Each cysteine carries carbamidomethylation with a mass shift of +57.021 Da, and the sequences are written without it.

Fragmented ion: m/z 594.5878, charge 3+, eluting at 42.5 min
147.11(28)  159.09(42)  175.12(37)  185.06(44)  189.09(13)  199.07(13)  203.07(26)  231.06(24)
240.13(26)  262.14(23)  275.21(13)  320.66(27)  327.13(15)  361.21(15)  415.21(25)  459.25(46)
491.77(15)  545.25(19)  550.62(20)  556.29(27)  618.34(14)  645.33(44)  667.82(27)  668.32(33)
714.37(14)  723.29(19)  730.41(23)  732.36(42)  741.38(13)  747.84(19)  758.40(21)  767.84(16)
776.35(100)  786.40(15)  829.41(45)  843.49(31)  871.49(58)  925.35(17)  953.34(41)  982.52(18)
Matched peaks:
776.35  y(12)^2
459.25  y(3)
829.41  y(6)
645.33  y(4)
159.09  W immonium
732.36  y(5)
953.34  b(8)
175.12  y(1)
668.32  y(10)^2 13C
667.82  y(10)^2
203.07  a(2)
415.21  y(6)^2
231.06  b(2)
747.84  y(11)^2
925.35  a(8)
767.84  y(12)-17^2
Match: DDGCYRGEPSWFHR (0.99)
Modified residues: only the fixed ones | Molecular formula: C77H104N24O24S | Intensity explained: 53% | Cleavages seen: 8 of 13 | Protein: Transgelin-3 (Tagln3, Q9R1Q8) | Position in protein: 140-153 | Protein's organism: Mus musculus

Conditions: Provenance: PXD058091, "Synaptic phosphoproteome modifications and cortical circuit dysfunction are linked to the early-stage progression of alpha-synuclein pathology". Species sampled: Mus musculus. Sample details: strain: C57; material: sensorimotor cortex homogenate; treatment: alpha-synuclein preformed fibrils; time: 3 months post-injection; extract: phosphopeptide enrichment (PolyMAC). Protease for the digest: trypsin. The spectra come from Orbitrap Fusion Lumos, and fragmentation was by HCD.